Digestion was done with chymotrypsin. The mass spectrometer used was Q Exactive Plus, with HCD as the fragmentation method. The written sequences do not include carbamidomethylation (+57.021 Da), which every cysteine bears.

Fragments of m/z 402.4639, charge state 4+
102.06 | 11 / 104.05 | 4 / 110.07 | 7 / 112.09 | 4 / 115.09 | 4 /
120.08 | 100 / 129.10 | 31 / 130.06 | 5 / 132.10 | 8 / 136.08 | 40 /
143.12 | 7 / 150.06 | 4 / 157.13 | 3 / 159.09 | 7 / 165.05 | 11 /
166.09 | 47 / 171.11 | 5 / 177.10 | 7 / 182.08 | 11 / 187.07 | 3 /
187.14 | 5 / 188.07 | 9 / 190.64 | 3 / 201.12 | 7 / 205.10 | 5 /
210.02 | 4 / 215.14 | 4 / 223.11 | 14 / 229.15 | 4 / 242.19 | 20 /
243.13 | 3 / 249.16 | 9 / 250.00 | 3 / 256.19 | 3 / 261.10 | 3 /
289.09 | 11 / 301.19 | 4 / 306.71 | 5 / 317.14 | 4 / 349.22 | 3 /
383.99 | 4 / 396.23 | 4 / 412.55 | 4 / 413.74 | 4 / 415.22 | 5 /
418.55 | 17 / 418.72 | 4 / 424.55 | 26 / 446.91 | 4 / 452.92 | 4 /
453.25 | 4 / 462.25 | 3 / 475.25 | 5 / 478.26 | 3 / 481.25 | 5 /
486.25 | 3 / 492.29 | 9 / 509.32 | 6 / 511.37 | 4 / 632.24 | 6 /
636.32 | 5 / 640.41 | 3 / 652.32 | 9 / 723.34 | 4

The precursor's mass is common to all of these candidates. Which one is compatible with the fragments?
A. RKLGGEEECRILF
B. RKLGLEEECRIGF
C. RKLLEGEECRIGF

Candidate C, RKLLEGEECRIGF.

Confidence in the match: 0.99
Explained peaks: {"Imm-E": 102.06, "Imm-R-NH3": 112.09, "Imm-F": 120.08, "IG-CO internal": 143.12, "y1": 166.09, "IG internal": 171.11, "EG internal": 187.07, "b3-H2O++": 190.64, "y2-H2O": 205.10, "LE-CO internal": 215.14, "y2": 223.11, "LE internal": 243.13, "b4++": 256.19, "CR internal": 317.14, "b6++": 349.22, "b7++": 413.74, "b10+++": 424.55, "b11+++": 462.25, "b8++": 478.26, "b12+++": 481.25, "y4": 492.29, "b4": 511.37, "b10++": 636.32, "b5": 640.41, "y5": 652.32}